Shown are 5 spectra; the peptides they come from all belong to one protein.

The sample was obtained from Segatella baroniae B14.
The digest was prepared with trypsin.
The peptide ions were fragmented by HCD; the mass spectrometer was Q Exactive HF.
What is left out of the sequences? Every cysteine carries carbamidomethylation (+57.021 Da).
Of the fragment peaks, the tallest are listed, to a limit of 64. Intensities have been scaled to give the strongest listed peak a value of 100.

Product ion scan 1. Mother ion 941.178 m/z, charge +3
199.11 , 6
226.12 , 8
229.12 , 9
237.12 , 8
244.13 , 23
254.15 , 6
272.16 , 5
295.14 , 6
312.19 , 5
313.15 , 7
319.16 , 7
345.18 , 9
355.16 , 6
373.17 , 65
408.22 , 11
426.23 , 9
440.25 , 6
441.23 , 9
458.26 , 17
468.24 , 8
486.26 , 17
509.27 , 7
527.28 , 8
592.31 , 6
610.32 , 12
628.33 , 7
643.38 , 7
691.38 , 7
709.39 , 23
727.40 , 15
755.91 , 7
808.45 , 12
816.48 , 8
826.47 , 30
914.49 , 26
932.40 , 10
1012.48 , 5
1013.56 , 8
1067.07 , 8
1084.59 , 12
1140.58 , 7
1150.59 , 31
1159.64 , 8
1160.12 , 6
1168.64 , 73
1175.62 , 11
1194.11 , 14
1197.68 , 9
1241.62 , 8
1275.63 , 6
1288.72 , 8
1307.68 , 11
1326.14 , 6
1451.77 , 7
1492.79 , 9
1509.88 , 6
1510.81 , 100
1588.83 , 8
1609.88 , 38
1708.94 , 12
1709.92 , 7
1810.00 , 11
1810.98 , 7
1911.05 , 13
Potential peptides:
1. SGVEIPAGSITTVVPTDLAVSPSPVKN(deam)GK | 95%
Peaks accounted for:
319.16	y3+
643.38	y6+
914.49	y9+
1013.56	y10+
1084.59	y11+
1197.68	y12+
1510.81	y15+
755.91	y15++
1609.88	y16+
1708.94	y17+
1810.00	y18+
1911.05	y19+
1168.64	y24++
244.13	b3+
373.17	b4+
486.26	b5+
1492.79	y15-H2O+
1159.64	y24-H2O++
1160.12	y24-NH3++
226.12	b3-H2O+
355.16	b4-H2O+
468.24	b5-H2O+
345.18	a4+
458.26	a5+
199.11	internal PT
229.12	internal VE
313.15	internal PAGS
426.23	internal PAGSI
440.25	internal PVKN(deam)
527.28	internal PAGSIT

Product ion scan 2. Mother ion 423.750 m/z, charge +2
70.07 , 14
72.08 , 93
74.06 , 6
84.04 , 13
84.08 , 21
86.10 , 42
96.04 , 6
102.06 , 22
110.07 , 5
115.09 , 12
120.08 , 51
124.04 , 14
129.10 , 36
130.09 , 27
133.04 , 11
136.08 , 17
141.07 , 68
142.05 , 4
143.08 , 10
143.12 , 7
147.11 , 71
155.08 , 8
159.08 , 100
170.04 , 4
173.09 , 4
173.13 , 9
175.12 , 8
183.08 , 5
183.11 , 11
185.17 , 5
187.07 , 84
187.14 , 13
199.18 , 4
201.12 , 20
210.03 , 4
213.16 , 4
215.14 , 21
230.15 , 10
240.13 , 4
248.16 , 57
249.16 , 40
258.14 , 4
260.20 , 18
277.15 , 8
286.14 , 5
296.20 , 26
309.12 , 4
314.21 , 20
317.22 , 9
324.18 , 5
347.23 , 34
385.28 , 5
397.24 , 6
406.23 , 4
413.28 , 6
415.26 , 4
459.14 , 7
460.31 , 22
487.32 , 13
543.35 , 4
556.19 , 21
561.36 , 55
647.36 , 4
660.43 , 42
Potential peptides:
1. GEVTLVTK | 99%
Peaks accounted for:
147.11	y1+
248.16	y2+
347.23	y3+
460.31	y4+
561.36	y5+
660.43	y6+
187.07	b2+
286.14	b3+
129.10	y1-H2O+
130.09	y1-NH3+
230.15	y2-H2O+
543.35	y5-H2O+
159.08	a2+
258.14	a3+
173.13	internal VT-CO
183.11	internal VT-H2O
185.17	internal LV-CO
187.14	internal TL-CO
201.12	internal VT
213.16	internal LV
215.14	internal TL
296.20	internal VTL-H2O
314.21	internal VTL
413.28	internal VTLV
415.26	internal TLVT
72.08	imm. V
74.06	imm. T
84.04	imm. E-H2O
84.08	imm. K-NH3
86.10	imm. L/I
102.06	imm. E

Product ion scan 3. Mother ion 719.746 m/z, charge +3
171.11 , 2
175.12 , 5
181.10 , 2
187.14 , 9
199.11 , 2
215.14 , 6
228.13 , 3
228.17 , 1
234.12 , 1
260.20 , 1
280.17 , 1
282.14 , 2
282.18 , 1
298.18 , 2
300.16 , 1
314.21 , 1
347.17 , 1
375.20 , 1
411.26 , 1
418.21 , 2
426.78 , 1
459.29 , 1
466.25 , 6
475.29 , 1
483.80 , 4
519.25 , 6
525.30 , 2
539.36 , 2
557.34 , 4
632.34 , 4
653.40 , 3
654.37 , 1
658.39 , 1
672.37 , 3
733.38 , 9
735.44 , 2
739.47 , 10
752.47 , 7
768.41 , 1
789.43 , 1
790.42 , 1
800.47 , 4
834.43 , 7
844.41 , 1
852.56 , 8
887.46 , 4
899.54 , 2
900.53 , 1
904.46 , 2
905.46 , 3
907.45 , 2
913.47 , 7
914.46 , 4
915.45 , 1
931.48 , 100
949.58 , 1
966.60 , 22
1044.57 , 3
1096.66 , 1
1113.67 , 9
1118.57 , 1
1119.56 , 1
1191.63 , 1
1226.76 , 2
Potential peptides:
1. TLVKPTVINFIPTTLTAGDR | 99%
Peaks accounted for:
175.12	y1+
347.17	y3+
418.21	y4+
519.25	y5+
632.34	y6+
733.38	y7+
834.43	y8+
931.48	y9+
466.25	y9++
1044.57	y10+
1191.63	y11+
215.14	b2+
314.21	b3+
539.36	b5+
739.47	b7+
852.56	b8+
426.78	b8++
966.60	b9+
483.80	b9++
1113.67	b10+
557.34	b10++
1226.76	b11+
913.47	y9-H2O+
914.46	y9-NH3+
949.58	b9-NH3+
475.29	b9-NH3++
653.40	b12-H2O++
187.14	a2+
171.11	internal PT-CO
181.10	internal PT-H2O
199.11	internal PT
228.13	internal IN
228.17	internal VK
280.17	internal PTV-H2O
282.14	internal PTT-H2O
298.18	internal PTV
300.16	internal PTT
375.20	internal INF
411.26	internal PTVI
525.30	internal PTVIN
672.37	internal PTVINF

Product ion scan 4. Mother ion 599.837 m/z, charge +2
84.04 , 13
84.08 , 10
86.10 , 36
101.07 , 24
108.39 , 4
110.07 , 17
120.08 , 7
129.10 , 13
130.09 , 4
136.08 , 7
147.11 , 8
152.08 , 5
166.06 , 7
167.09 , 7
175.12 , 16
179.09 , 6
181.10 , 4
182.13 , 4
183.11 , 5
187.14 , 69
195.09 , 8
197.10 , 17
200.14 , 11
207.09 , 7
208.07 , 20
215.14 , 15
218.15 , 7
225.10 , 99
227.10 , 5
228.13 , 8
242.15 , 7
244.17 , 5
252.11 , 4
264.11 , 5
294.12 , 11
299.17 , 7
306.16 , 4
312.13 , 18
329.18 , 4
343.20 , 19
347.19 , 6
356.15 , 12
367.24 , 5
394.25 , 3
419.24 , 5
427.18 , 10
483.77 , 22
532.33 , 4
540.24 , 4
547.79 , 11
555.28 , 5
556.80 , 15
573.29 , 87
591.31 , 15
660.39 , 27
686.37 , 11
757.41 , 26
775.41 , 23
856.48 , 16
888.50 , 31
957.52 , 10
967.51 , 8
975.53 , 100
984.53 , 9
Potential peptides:
1. TIQVAIPEEAK | 99%
Peaks accounted for:
147.11	y1+
218.15	y2+
347.19	y3+
573.29	y5+
686.37	y6+
757.41	y7+
856.48	y8+
984.53	y9+
215.14	b2+
343.20	b3+
129.10	y1-H2O+
130.09	y1-NH3+
200.14	y2-H2O+
329.18	y3-H2O+
555.28	y5-H2O+
967.51	y9-NH3+
483.77	y9-H2O++
187.14	a2+
299.17	internal QVA
356.15	internal PEE
427.18	internal PEEA
84.04	imm. E-H2O
84.08	imm. K-NH3
86.10	imm. L/I
101.07	imm. Q

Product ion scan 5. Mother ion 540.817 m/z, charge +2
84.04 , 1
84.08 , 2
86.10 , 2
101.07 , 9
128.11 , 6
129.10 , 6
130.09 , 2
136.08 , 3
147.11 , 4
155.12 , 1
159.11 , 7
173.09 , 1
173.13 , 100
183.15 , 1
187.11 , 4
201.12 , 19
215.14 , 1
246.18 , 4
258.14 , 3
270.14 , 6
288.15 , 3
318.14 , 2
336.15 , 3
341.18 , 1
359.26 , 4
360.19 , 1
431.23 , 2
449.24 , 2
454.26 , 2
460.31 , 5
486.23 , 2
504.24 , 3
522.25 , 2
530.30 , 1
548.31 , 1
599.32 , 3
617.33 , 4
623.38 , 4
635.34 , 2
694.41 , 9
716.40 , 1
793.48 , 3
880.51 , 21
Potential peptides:
1. TVSVAYTLVK | 99%
Peaks accounted for:
147.11	y1+
246.18	y2+
359.26	y3+
460.31	y4+
623.38	y5+
694.41	y6+
793.48	y7+
880.51	y8+
201.12	b2+
288.15	b3+
129.10	y1-H2O+
130.09	y1-NH3+
270.14	b3-H2O+
173.13	a2+
159.11	internal VS-CO
187.11	internal VS
215.14	internal TL
258.14	internal SVA
318.14	internal AYT-H2O
336.15	internal AYT
449.24	internal AYTL
84.08	imm. K-NH3
86.10	imm. L/I
136.08	imm. Y

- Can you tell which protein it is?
  Putative polygalacturonase (PBR_0366, D8DY17).

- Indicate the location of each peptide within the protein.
  TIQVAIPEEAK (179-189), GEVTLVTK (276-283), SGVEIPAGSITTVVPTDLAVSPSPVKNGK (284-312), TVSVAYTLVK (367-376), TLVKPTVINFIPTTLTAGDR (373-392).

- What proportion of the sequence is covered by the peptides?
  74 of 654 amino acid residues (11%).